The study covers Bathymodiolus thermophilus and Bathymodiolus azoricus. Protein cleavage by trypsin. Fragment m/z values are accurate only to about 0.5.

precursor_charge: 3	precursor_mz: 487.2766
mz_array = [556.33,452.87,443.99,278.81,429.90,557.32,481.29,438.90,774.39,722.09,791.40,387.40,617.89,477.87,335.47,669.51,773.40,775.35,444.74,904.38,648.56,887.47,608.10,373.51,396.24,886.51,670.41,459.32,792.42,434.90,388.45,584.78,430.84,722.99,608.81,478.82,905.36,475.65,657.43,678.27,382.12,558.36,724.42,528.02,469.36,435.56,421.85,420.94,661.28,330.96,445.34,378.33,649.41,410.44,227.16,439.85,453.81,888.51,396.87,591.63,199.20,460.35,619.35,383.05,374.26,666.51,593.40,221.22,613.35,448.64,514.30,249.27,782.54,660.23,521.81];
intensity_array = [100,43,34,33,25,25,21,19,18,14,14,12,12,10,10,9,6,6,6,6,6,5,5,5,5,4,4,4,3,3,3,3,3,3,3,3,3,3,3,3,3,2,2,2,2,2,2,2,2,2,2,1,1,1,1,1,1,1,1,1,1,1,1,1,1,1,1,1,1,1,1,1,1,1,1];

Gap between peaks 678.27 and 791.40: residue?
The step is 113.13; leucine or isoleucine (L/I) has residue mass 113.08 and matches it.

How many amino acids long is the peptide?
12 residues in total.

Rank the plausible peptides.
#1 QYKEEILPALQK	99%

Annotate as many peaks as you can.
278.81 [y5^2]; 335.47 [y6^2]; 387.40 [b6-18^2]; 396.24 [b6^2]; 443.99 [b7-18^2]; 452.87 [b7^2]; 459.32 [y4]; 460.35 [y4 iso1]; 481.29 [prec-18^3]; 556.33 [y5]; 557.32 [y5 iso1]; 669.51 [y6]; 670.41 [y6 iso1]; 678.27 [b5]; 773.40 [b6-18]; 774.39 [b6-17]; 775.35 [b6-17 iso1]; 791.40 [b6]; 792.42 [b6 iso1]; 886.51 [b7-18]; 904.38 [b7]; 905.36 [b7 iso1]

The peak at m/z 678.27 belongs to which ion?
Identity of m/z 678.27: b5 - the first 5 residues (QYKEE), charge 1+.

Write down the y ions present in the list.
y4, y5 and y6.